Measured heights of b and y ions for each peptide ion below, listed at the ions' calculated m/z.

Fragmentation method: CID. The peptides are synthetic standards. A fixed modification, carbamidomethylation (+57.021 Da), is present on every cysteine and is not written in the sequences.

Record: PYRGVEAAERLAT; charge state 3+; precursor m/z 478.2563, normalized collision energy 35
[860.447] 3 <y8>
[844.431] 2 <b8>
[773.394] 14 <b7>
[731.405] 21 <y7>
[702.357] 19 <b6>
[668.354] 29 <y12^2+>
[660.367] 41 <y6>
[657.352] 100 <b12^2+>
[621.833] 37 <b11^2+>
[589.330] 37 <y5>
[586.823] 7 <y11^2+>
[573.314] 11 <b5>
[565.291] 11 <b10^2+>
[487.241] 1 <b9^2+>
[460.288] 11 <y4>
[422.719] 19 <b8^2+>
[417.224] 2 <b3>
[387.201] 58 <b7^2+>
[366.206] 4 <y7^2+>
[351.682] 48 <b6^2+>
[330.687] 8 <y6^2+>
[287.161] 10 <b5^2+>
[191.103] 2 <y2>

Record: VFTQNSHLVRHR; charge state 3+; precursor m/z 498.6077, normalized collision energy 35
[697.874] 15 <y11^2+>
[660.352] 2 <b11^2+>
[624.339] 100 <y10^2+>
[573.816] 11 <y9^2+>
[509.786] 5 <y8^2+>
[452.765] 5 <y7^2+>
[348.192] 1 <b3>
[247.144] 5 <b2>
[175.119] 1 <y1>

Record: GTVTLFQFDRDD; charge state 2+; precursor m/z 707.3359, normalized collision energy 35
[1255.595] 2 <y10>
[1165.600] 16 <b10>
[1156.527] 18 <y9>
[1055.479] 17 <y8>
[1009.499] 8 <b9>
[942.395] 100 <y7>
[894.472] 9 <b8>
[795.327] 34 <y6>
[747.404] 9 <b7>
[678.825] 10 <y11^2+>
[667.268] 39 <y5>
[640.817] 37 <b11^2+>
[628.301] 13 <y10^2+>
[619.345] 13 <b6>
[583.304] 19 <b10^2+>
[578.767] 6 <y9^2+>
[520.200] 22 <y4>
[472.277] 15 <b5>
[405.173] 14 <y3>
[359.193] 5 <b4>
[249.072] 5 <y2>

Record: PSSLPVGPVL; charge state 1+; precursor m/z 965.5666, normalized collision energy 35
[834.472] 24 <b9>
[694.450] 6 <y7>
[638.351] 8 <b7>
[581.366] 100 <y6>
[484.313] 1 <y5>
[482.261] 1 <b5>
[385.245] 8 <y4>
[328.223] 3 <y3>

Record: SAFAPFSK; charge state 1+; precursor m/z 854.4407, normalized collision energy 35
[767.409] 1 <y7>
[708.335] 4 <b7>
[696.372] 16 <y6>
[621.303] 3 <b6>
[549.303] 18 <y5>
[478.266] 100 <y4>
[474.235] 2 <b5>
[381.213] 4 <y3>
[377.182] 2 <b4>
[306.145] 3 <b3>

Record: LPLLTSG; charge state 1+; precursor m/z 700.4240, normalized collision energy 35
[625.392] 50 <b6>
[587.340] 30 <y6>
[538.360] 85 <b5>
[490.287] 4 <y5>
[437.312] 66 <b4>
[377.203] 8 <y4>
[324.228] 100 <b3>
[264.119] 2 <y3>
[211.144] 19 <b2>

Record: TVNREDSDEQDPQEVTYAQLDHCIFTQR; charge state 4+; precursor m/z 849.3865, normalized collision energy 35
[1289.524] 18 <b11>
[1239.571] 1 <y20^2+>
[1174.497] 8 <b10>
[1111.021] 29 <y18^2+>
[1065.474] 16 <y26^3+>
[1053.507] 69 <y17^2+>
[1046.438] 7 <b9>
[1039.451] 1 <b18^2+>
[1031.456] 2 <b26^3+>
[1027.460] 1 <y25^3+>
[1004.981] 7 <y16^2+>
[997.774] 1 <b25^3+>
[975.426] 1 <y24^3+>
[940.952] 17 <y15^2+>
[932.412] 2 <y23^3+>
[922.401] 2 <b16^2+>
[917.396] 6 <b8>
[894.070] 2 <y22^3+>
[876.430] 19 <y14^2+>
[871.877] 1 <b15^2+>
[826.896] 23 <y13^2+>
[824.408] 2 <y6>
[822.343] 10 <b14^2+>
[802.369] 4 <b7>
[783.702] 7 <y19^3+>
[776.372] 8 <y12^2+>
[757.821] 3 <b13^2+>
[741.016] 15 <y18^3+>
[715.337] 5 <b6>
[702.674] 100 <y17^3+>
[694.841] 6 <y11^2+>
[659.322] 2 <y10^2+>
[645.266] 19 <b11^2+>
[627.637] 2 <y15^3+>
[600.310] 2 <b5>
[587.752] 5 <b10^2+>
[538.751] 1 <y8^2+>
[523.723] 2 <b9^2+>
[481.237] 1 <y7^2+>
[471.267] 2 <b4>
[459.202] 1 <b8^2+>

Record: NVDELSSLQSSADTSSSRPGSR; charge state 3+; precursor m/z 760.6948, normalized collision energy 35
[1033.983] 100 <y20^2+>
[986.479] 1 <b9>
[976.469] 12 <y19^2+>
[934.470] 1 <y9>
[911.948] 18 <y18^2+>
[858.420] 2 <b8>
[855.406] 41 <y17^2+>
[811.890] 15 <y16^2+>
[768.374] 3 <y15^2+>
[746.390] 1 <y7>
[745.336] 2 <b7>
[711.832] 12 <y14^2+>
[659.358] 1 <y6>
[658.304] 2 <b6>
[647.803] 8 <y13^2+>
[604.287] 3 <y12^2+>
[572.326] 2 <y5>
[571.272] 5 <b5>
[525.252] 1 <y10^2+>
[467.739] 1 <y9^2+>
[458.188] 3 <b4>
[329.146] 1 <b3>

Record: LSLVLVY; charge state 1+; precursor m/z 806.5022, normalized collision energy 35
[693.418] 3 <y6>
[625.428] 100 <b6>
[606.386] 2 <y5>
[526.360] 26 <b5>
[493.302] 1 <y4>
[413.276] 25 <b4>
[394.234] 5 <y3>
[314.207] 2 <b3>
[281.150] 2 <y2>

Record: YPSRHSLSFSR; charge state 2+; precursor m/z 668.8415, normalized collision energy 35
[1162.564] 14 <b10>
[1076.560] 7 <y9>
[1075.532] 10 <b9>
[989.528] 3 <y8>
[928.464] 7 <b8>
[841.432] 14 <b7>
[833.426] 100 <y7>
[728.347] 3 <b6>
[696.367] 28 <y6>
[641.315] 21 <b5>
[609.336] 10 <y5>
[587.310] 17 <y10^2+>
[581.786] 10 <b10^2+>
[538.783] 24 <y9^2+>
[504.257] 31 <b4>
[496.251] 14 <y4>
[495.267] 21 <y8^2+>
[464.735] 3 <b8^2+>
[417.217] 7 <y7^2+>
[409.219] 7 <y3>
[262.151] 3 <y2>
[261.123] 3 <b2>